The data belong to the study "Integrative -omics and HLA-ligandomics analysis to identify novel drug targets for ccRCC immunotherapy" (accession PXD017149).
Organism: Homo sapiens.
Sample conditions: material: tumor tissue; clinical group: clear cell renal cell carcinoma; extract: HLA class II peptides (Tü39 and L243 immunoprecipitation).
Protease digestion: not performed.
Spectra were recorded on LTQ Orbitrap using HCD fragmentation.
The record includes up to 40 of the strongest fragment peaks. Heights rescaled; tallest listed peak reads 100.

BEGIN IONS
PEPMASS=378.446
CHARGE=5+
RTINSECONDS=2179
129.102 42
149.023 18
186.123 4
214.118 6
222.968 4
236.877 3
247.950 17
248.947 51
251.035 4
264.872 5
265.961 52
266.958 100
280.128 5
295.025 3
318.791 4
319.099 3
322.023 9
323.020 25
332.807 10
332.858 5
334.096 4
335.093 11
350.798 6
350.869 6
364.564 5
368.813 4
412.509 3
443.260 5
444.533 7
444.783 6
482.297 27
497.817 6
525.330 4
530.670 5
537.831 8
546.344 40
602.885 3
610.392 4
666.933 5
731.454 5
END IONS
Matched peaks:
497.817 y7(2+)
546.344 y8(2+)
364.564 y8(3+)
610.392 y9(2+)
666.933 y10(2+)
731.454 y11(2+)
530.670 y12(3+)
129.102 y1-H2O
537.831 y8-NH3(2+)
Sequence: IGKKEIKPFKRFLRK - 0.90
Modifications: none | Intensity explained: 22% | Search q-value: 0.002 | Species: Homo sapiens | Observed mass: 1887.194 Da | Residues the ladder does not order: I1-K3, F9-K15